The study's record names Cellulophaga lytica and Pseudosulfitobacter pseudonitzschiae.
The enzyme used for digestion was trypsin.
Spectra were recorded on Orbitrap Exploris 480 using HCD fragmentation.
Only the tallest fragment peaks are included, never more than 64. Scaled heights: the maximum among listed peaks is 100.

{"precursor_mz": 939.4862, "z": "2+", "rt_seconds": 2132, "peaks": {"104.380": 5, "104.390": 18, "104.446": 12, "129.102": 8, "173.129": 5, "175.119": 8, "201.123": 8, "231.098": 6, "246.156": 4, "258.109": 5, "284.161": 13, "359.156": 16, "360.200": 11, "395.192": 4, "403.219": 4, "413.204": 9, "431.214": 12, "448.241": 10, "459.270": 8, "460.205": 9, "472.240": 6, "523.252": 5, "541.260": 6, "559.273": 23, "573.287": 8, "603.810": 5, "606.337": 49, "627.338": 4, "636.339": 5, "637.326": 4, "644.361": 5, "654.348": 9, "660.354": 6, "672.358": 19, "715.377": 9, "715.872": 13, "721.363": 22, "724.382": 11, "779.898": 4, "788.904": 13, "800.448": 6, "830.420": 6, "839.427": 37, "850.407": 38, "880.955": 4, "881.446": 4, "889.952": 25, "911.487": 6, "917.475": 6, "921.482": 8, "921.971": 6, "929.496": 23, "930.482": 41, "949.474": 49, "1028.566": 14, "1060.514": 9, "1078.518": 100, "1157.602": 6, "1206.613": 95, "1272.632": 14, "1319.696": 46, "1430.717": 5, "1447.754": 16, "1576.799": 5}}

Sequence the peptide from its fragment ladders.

Since the precursor at m/z 939.4862 has charge 2+, its neutral mass is 1876.958 Da.

Series: y; read from: C-terminus; start: water plus a proton (19.018):
y1 175.119: +156.101 = R
y2 246.156: +71.037 = A
y3 360.200: +114.044 = N
y4 459.270: +99.070 = V
y5 606.337: +147.067 = F
y6 721.363: +115.026 = D
y7 850.407: +129.044 = E
y8 949.474: +99.067 = V
y9 1078.518: +129.044 = E
y10 1206.613: +128.095 = K
y11 1319.696: +113.083 = L/I
y12 1447.754: +128.058 = Q
y13 1576.799: +129.045 = E
Gap between the last y ion and the whole peptide (MH+): 301.17 = a stretch that the mass alone does not identify

The b-ion series, read from the N-terminus, with a start of 1.007 (one proton):
b2 201.123: +200.116 = a gap consistent with L/I + S, or T + V
b4 431.214: +230.091 = a gap consistent with E + T, or M + V
b5 559.273: +128.059 = Q
b6 672.358: +113.085 = L/I
b7 800.448: +128.090 = K
b8 929.496: +129.048 = E
b9 1028.566: +99.070 = V
b10 1157.602: +129.036 = E
b11 1272.632: +115.030 = D

Given the precursor mass, the b ion at 201.123 and the y ion at 1576.799 break bonds that are 101.05 apart: T

Combined: <200.116>TEQLKEVEDFVNAR. These steps give only the mass of each gap. L stands for leucine or isoleucine, which have the same mass.

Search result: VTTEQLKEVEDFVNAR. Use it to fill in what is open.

200.116 = VT (calculated 200.116)
Total: 1876.953 Da calculated, 1876.958 Da from the precursor.

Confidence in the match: 99%
Ion assignments: [(1078.518, "y9"), (1206.613, "y10"), (606.337, "y5"), (949.474, "y8"), (1319.696, "y11"), (930.482, "parent-H2O++"), (850.407, "y7"), (839.427, "y14++"), (889.952, "y15++"), (559.273, "b5"), (929.496, "b8"), (721.363, "y6"), (672.358, "b6"), (1447.754, "y12"), (359.156, "int(TEQ)"), (1028.566, "b9"), (1272.632, "b11"), (715.872, "y12-NH3++"), (788.904, "y13++"), (284.161, "b3-H2O"), (431.214, "b4"), (360.200, "y3"), (724.382, "y12++"), (715.377, "y12-H2O++"), (413.204, "b4-H2O"), (460.205, "int(TTEQ)"), (654.348, "b6-H2O"), (1060.514, "y9-H2O"), (175.119, "y1"), (201.123, "b2"), (459.270, "y4"), (541.260, "b5-H2O"), (911.487, "b8-H2O"), (231.098, "int(TE)"), (1157.602, "b10"), (830.420, "y14-H2O++"), (660.354, "y11++"), (800.448, "b7"), (472.240, "int(TEQL)"), (603.810, "y10++"), (258.109, "int(EQ)"), (1576.799, "y13"), (173.129, "a2"), (1430.717, "y12-NH3"), (644.361, "a6"), (246.156, "y2"), (779.898, "y13-H2O++"), (881.446, "y15-NH3++"), (403.219, "a4")]